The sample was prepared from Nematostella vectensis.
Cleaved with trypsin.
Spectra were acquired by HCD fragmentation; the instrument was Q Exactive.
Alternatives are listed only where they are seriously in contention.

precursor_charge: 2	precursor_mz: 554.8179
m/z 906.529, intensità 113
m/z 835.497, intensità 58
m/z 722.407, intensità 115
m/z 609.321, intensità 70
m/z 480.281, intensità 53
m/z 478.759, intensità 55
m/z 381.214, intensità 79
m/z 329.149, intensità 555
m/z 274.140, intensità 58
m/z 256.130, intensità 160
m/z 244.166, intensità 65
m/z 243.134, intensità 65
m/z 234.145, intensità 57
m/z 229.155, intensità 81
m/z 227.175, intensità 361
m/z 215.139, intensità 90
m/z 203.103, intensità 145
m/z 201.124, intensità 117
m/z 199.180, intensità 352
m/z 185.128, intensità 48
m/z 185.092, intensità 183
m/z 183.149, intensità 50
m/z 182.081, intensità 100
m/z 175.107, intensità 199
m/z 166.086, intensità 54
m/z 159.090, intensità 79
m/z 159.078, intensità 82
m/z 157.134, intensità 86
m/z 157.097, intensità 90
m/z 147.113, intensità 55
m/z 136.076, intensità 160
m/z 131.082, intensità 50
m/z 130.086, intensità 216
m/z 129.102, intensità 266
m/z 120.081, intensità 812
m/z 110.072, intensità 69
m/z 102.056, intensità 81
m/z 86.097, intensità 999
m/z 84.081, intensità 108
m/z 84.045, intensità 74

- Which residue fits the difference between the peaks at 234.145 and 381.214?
  The gap is 147.069, which matches phenylalanine (F), residue mass 147.068.

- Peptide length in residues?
  Its length is 10 residues.

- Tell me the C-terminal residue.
  It is lysine (K).

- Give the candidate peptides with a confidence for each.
  TTALLEVFSK (99%)

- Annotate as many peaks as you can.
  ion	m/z
Imm-E-H2O	84.05
Imm-K-NH3	84.08
Imm-L/I	86.10
Imm-E	102.06
Imm-F	120.08
y1-H2O	129.10
y1-NH3	130.09
y1	147.11
int AL-CO	157.13
a2	175.11
b2-H2O	185.09
int AL	185.13
int LL-CO	199.18
b2	203.10
int LE-CO	215.14
int LL	227.18
y2	234.15
int LE	243.13
b3-H2O	256.13
b3	274.14
y3	381.21
y4	480.28
y5	609.32
y6	722.41
y7	835.50
y8	906.53

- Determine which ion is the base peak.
  m/z 86.097 is due to Imm-L/I, that is, the immonium ion of leucine or isoleucine.

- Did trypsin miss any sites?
  No site was missed.

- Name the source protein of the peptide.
  Carboxylic ester hydrolase (NEMVEDRAFT_v1g87444, A7RN68), residues 246 to 255.